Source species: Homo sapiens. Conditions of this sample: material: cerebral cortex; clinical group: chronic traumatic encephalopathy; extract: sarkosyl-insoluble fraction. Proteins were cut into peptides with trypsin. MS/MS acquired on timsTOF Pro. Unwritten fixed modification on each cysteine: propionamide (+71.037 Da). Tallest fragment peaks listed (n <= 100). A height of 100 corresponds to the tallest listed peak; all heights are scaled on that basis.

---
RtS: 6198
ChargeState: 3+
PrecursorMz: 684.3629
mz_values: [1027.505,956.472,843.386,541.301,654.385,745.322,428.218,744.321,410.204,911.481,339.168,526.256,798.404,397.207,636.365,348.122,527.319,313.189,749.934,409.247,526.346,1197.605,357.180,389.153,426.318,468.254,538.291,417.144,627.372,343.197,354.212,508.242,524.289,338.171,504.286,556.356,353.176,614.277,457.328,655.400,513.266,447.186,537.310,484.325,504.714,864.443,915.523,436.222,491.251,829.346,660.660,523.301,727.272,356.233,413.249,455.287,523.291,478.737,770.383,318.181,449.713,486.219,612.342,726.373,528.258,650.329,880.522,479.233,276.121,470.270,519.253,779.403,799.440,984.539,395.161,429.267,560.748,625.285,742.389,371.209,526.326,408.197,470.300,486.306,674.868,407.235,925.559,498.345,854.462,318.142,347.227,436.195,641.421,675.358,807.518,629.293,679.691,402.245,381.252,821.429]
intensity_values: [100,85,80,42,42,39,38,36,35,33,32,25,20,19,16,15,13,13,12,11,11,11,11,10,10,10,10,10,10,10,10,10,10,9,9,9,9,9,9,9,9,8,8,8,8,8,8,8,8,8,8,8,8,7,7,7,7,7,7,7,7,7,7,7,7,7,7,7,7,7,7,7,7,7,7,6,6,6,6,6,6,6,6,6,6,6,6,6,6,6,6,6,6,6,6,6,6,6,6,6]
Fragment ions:
* 313.189 = int QAL
* 339.168 = b3-H2O
* 348.122 = int W[+31.9898]E
* 357.180 = b3
* 397.207 = y3
* 410.204 = b4-H2O
* 428.218 = b4
* 447.186 = int VW[+31.9898]E
* 478.737 = y7²⁺
* 508.242 = y4-H2O
* 523.291 = b5-H2O
* 526.256 = y4
* 541.301 = b5
* 636.365 = b6-H2O
* 654.385 = b6
* 744.321 = y5
* 843.386 = y6
* 854.462 = b8
* 911.481 = b9
* 956.472 = y7
* 1027.505 = y8
* 1197.605 = y10
What it could be:
1) EVQALIAEGIALVW[+31.9898]ESYK | probable
Modifications: dioxidation on W14
Calculated mass: 2050.0623 Da
Intensity explained: 51%
Species: Homo sapiens
Stretches of unproven order: E1-Q3, A7-E8, S16-K18